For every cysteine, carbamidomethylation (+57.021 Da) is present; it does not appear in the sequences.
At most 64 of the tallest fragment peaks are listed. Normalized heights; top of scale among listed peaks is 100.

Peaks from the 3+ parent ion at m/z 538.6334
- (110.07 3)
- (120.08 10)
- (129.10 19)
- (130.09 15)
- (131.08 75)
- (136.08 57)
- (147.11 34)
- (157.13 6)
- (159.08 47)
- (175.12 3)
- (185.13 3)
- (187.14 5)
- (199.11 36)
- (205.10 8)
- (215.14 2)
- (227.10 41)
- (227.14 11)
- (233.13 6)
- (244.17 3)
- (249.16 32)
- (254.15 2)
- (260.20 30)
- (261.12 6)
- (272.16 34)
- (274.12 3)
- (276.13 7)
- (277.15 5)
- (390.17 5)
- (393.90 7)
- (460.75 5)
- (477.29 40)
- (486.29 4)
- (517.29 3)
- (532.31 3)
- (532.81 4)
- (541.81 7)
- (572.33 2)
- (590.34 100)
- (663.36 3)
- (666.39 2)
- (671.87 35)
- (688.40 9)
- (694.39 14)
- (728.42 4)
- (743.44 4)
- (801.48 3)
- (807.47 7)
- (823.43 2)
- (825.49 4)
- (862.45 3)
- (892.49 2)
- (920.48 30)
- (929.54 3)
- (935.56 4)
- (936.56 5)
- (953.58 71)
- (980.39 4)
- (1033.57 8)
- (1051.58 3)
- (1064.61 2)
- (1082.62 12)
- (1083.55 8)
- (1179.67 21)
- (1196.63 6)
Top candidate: SALYPEPIRTPEIK
Confidence in the match: 99%
Modifications: none; Theoretical neutral mass: 1612.8825 Da; Error: -2.5 ppm; Matched intensity: 82%; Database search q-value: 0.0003; Neutral mass: 1612.878 Da
Explained peaks:
* 129.10 = y1-H2O
* 130.09 = y1-NH3
* 131.08 = a2
* 136.08 = imm(Y)
* 147.11 = y1
* 157.13 = int AL-CO
* 159.08 = b2
* 185.13 = int AL
* 199.11 = int TP
* 227.10 = int PE
* 233.13 = int YP-CO
* 244.17 = a3
* 249.16 = int LY-CO
* 254.15 = b3-H2O
* 260.20 = y2
* 261.12 = int YP
* 272.16 = b3
* 277.15 = int LY
* 390.17 = int YPE
* 477.29 = y8^2
* 486.29 = y4
* 532.81 = y9-H2O^2
* 541.81 = y9^2
* 590.34 = y10^2
* 663.36 = y11-NH3^2
* 671.87 = y11^2
* 694.39 = int PEPIRT
* 728.42 = y12^2
* 743.44 = y6
* 935.56 = y8-H2O
* 936.56 = y8-NH3
* 953.58 = y8
* 1064.61 = y9-H2O
* 1082.62 = y9
* 1179.67 = y10

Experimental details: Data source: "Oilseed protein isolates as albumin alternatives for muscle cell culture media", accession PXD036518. Experimental condition: organism: Brassica napus; material: rapeseed protein isolate; extract: alkaline extraction, acid precipitation, soluble at pH 7.2, ultrafiltration 3 kDa. The peptides result from digestion with trypsin. Spectra were recorded on Orbitrap Exploris 480 using HCD fragmentation.